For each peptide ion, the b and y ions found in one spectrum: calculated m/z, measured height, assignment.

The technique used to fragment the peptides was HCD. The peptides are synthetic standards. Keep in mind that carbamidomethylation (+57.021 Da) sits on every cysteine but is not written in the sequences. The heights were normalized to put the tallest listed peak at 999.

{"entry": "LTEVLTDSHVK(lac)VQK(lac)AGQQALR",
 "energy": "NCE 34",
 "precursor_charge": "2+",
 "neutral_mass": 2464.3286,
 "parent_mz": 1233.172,
 "mass": [175.119,215.139,288.203,344.182,359.240,443.250,487.299,672.379,743.416,803.955,847.471,904.984,943.532,955.508,996.500,1061.584,1071.591,1095.568,1126.106,1170.659,1176.630,1295.684,1370.775,1394.753,1469.844,1606.902,1693.934,1722.927,1808.961,1910.009],
 "rel": [408,117,95,243,63,290,96,457,272,118,183,75,272,75,247,97,620,266,74,543,87,255,999,134,596,155,195,78,145,173],
 "annotation": ["y1","b2","y2","b3","y3","b4","y4","y6","y7","y13^2","y14^2","y15^2","y8","y16^2","b9","y18^2","y9","b10","y19^2","y10","y20^2","b11","y11","b12","y12","y13","y14","b14","y15","y16"]}

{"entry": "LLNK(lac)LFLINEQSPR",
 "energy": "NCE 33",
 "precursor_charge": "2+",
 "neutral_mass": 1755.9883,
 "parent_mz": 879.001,
 "mass": [175.119,227.175,272.172,341.218,359.204,487.262,541.334,616.305,654.419,730.348,801.487,843.432,914.571,956.516,1103.584,1216.668,1416.785,1530.828],
 "rel": [169,163,115,76,78,121,256,55,55,421,57,382,51,546,999,466,165,83],
 "annotation": ["y1","b2","y2","b3","y3","y4","b4","y5","b5","y6","b6","y7","b7","y8","y9","y10","y11","y12"]}

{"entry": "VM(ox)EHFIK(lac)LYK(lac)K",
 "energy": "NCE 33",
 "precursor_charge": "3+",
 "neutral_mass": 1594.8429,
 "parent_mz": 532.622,
 "mass": [147.113,247.111,255.650,257.110,312.192,330.644,347.229,376.154,387.186,412.250,468.792,487.244,510.292,513.213,610.856,623.376,660.281,675.377,748.895,773.365,823.492,936.576,973.481,1083.645,1086.565,1220.704],
 "rel": [273,72,27,24,38,75,884,42,14,72,17,62,999,406,307,815,463,81,420,362,745,298,146,286,70,54],
 "annotation": ["y1","b2","y3^2","b4^2","y4^2","b5^2","y2","b3","b6^2","y5^2","y6^2","b7^2","y3","b4","y8^2","y4","b5","y9^2","y10^2","b6","y5","y6","b7","y7","b8","y8"]}

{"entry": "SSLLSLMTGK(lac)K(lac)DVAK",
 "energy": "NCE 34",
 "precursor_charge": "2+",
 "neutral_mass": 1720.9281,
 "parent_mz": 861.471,
 "mass": [147.113,175.071,218.150,288.155,317.218,401.239,432.245,445.253,488.271,495.777,561.297,601.356,632.361,832.477,889.499,990.547,1121.587,1234.671,1290.697,1321.703,1434.787],
 "rel": [246,55,232,554,94,233,356,37,73,67,60,45,430,148,632,966,999,479,57,939,115],
 "annotation": ["y1","b2","y2","b3","y3","b4","y4","y7^2","b5","y8^2","y9^2","b6","y5","y6","y7","y8","y9","y10","b11","y11","y12"]}

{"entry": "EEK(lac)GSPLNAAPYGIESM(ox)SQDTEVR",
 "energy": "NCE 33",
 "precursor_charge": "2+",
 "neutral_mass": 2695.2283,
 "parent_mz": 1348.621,
 "mass": [175.119,274.187,403.230,504.278,834.395,998.479,1068.463,1627.727],
 "rel": [615,609,389,999,457,430,615,900],
 "annotation": ["y1","y2","y3","y4","y7","b9","y9","y14"]}

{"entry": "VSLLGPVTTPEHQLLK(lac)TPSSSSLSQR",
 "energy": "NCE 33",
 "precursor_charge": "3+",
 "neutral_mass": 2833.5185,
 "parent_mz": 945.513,
 "mass": [175.119,187.108,300.192,390.210,474.741,625.323,677.358,764.390,802.436,851.422,870.966,948.474,984.013,1049.522,1085.061,1183.122,1211.632,1249.638,1362.722,1475.806,1603.865,1740.924,1967.019],
 "rel": [215,151,178,98,89,52,40,118,66,155,72,999,234,452,112,271,330,272,199,148,119,80,81],
 "annotation": ["y1","b2","b3","y3","y9^2","y11^2","y6","y7","y14^2","y8","y15^2","y9","y17^2","y10","y19^2","y21^2","y22^2","y11","y12","y13","y14","y15","y17"]}

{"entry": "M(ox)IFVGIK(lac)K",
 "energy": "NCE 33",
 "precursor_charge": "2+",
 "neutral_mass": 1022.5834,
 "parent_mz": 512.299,
 "mass": [147.113,261.127,347.229,382.239,408.195,460.313,507.264,517.334,564.285,616.403,677.369,763.471,876.555],
 "rel": [181,392,989,5,403,112,17,830,21,555,7,999,100],
 "annotation": ["y1","b2","y2","y6^2","b3","y3","b4","y4","b5","y5","b6","y6","y7"]}

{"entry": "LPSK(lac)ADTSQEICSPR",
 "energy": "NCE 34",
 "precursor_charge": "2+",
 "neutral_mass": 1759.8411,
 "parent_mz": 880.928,
 "mass": [175.119,211.144,272.172,298.176,359.204,498.292,569.329,684.356,785.404,1129.537],
 "rel": [999,839,930,542,908,869,314,392,179,167],
 "annotation": ["y1","b2","y2","b3","y3","b4","b5","b6","b7","b10"]}

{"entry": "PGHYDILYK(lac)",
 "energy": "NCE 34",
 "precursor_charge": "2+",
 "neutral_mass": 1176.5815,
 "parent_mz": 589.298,
 "mass": [110.071,155.081,219.134,285.619,292.140,342.161,382.197,455.204,495.281,570.231,683.315,796.399,959.462],
 "rel": [259,48,999,36,140,31,659,151,26,441,344,263,60],
 "annotation": ["Imm-H","b2","y1","b5^2","b3","b6^2","y2","b4","y3","b5","b6","b7","b8"]}

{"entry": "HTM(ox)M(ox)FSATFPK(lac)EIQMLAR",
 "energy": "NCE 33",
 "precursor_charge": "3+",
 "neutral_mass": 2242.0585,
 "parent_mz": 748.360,
 "mass": [175.119,239.114,246.156,359.240,384.146,490.281,579.321,618.339,652.855,680.253,731.423,838.322,860.466,939.370,1060.582,1157.635],
 "rel": [615,77,146,99,159,113,580,129,99,100,265,104,475,86,179,999],
 "annotation": ["y1","b2","y2","y3","b6^2","y4","y9^2","y5","y10^2","b5","y6","b7","y7","b8","y8","y9"]}

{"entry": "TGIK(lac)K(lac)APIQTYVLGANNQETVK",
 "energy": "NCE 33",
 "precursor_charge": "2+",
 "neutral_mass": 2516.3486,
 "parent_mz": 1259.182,
 "mass": [147.113,272.160,347.229,472.277,476.271,672.393,743.430,832.416,903.453,960.474,1073.559,1172.627,1335.690,1436.738,1774.933,1845.970],
 "rel": [121,312,188,999,180,353,352,320,310,912,594,311,409,371,846,267],
 "annotation": ["y1","b3","y3","b4","y4","b5","b6","y7","y8","y9","y10","y11","y12","y13","y16","y17"]}

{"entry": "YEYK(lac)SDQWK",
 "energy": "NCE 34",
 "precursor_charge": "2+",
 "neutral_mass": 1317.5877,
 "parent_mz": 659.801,
 "mass": [147.113,293.113,333.192,432.217,456.177,461.251,513.748,576.278,656.293,663.310,863.426,1026.489,1155.532],
 "rel": [323,728,311,54,40,193,99,185,32,973,655,999,242],
 "annotation": ["y1","b2","y2","y6^2","b3","y3","y7^2","y4","b4","y5","y6","y7","y8"]}